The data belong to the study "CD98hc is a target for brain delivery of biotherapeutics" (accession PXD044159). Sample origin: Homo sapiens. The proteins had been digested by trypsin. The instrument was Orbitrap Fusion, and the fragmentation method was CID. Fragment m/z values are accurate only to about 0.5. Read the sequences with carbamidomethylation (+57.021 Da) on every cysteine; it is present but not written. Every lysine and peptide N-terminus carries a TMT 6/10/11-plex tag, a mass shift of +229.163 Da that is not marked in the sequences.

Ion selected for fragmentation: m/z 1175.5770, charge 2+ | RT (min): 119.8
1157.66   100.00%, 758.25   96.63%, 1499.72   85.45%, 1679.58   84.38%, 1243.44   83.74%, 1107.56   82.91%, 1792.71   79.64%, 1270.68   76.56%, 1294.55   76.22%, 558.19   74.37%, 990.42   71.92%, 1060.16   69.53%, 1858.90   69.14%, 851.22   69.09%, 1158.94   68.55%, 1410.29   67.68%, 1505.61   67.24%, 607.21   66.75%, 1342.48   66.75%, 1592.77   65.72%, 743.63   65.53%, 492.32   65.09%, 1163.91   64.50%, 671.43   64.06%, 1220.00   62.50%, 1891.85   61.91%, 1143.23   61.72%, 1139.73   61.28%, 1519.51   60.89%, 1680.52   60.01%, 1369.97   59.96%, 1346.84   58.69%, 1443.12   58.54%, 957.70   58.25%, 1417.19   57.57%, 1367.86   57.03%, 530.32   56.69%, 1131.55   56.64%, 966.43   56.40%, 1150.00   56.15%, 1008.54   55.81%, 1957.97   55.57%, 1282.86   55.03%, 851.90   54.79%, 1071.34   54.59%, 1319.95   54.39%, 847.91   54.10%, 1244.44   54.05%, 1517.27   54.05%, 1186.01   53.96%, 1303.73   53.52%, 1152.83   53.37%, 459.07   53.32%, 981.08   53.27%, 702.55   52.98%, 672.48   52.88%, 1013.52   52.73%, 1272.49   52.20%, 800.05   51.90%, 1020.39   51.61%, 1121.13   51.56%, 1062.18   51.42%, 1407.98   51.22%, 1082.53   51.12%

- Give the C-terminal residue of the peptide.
  Arginine, symbol R.

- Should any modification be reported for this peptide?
  Modifications to report: none.

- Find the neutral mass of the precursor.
  Using (m/z − 1.00728) × 2, the mass is 2349.139 Da.

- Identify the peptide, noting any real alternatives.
  TQVLSSYVYNDEDDVFAR (firm)

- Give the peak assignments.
  b5+ 758.25 | b11+ 1499.72 | y14+ 1679.58 | y10+ 1243.44 | b8+ 1107.56 | y15+ 1792.71 | b9+ 1270.68 | b3+ 558.19 | b7-H2O+ 990.42 | b14+ 1858.90 | y7+ 851.22 | y12+ 1505.61 | y5+ 607.21 | y11+ 1342.48 | y13+ 1592.77 | y4+ 492.32 | b4+ 671.43 | y16+ 1891.85 | y14+ isotope 1680.52 | a3+ 530.32 | y8+ 966.43 | b7+ 1008.54 | b15+ 1957.97 | y10+ isotope 1244.44 | b2+ 459.07

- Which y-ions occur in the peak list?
  y4, y5, y7, y8, y10, y11, y12, y13, y14, y15 and y16.

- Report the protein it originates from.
  Deoxyribonuclease-1-like 1 (DNASE1L1, P49184), residues 108 to 125.